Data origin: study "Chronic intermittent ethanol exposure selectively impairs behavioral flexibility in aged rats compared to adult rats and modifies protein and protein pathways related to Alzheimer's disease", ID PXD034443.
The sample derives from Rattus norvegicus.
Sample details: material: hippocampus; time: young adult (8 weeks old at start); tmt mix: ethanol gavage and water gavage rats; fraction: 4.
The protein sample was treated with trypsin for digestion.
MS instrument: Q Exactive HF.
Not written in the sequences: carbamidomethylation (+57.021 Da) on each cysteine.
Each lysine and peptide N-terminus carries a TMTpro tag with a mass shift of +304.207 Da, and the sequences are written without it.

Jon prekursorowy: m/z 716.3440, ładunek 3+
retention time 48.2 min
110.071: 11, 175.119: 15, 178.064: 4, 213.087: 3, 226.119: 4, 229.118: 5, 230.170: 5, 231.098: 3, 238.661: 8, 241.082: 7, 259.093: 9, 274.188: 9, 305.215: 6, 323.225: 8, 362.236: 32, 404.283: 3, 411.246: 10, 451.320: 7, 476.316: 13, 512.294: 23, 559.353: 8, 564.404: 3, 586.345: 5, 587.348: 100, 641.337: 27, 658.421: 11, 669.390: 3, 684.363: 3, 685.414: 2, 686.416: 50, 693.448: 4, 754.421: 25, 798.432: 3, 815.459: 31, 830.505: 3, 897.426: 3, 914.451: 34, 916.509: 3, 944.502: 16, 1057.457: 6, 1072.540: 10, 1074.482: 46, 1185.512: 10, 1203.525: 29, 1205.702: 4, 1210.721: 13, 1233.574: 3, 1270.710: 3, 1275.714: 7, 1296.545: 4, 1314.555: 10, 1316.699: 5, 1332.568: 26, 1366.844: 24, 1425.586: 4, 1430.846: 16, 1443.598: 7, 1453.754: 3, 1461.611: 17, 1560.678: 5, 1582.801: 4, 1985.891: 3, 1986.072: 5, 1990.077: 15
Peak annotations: y1 175.119; y2 274.188; y3 411.246; y4 512.294; y5 641.337; y6 754.421; y7 914.451; y8 1074.482; y9 1203.525; y10 1332.568; y11 1461.611; y12 1560.678; b1 362.236; b3 587.348; b4 686.416; b5 815.459; b6 944.502; b8 1233.574; y7-NH3 897.426; y8-NH3 1057.457; y9-H2O 1185.512; y10-H2O 1314.555; y11-H2O 1443.598; b4-NH3 669.390; b5-NH3 798.432; a3 559.353; a4 658.421; a6 916.509; int ET-H2O 213.087; int PQ 226.119; int VE 229.118; int ET 231.098; int EE-H2O 241.082; int EE 259.093; Imm-H 110.071; tag ion 305.215
ID: GPQVEEECCLETHVR (high)
Elemental formula: C82[13C]7H144N24[15N]2O31S2
Calculated mass: 2146.0108 Da
Backbone bonds with an ion: 13 of 14
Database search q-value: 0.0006
Protein: Protein-arginine deiminase type-2 (Padi2, P20717)
Taxon: Rattus norvegicus
Neutral mass: 2146.010 Da
Stretches of unproven order: P2-Q3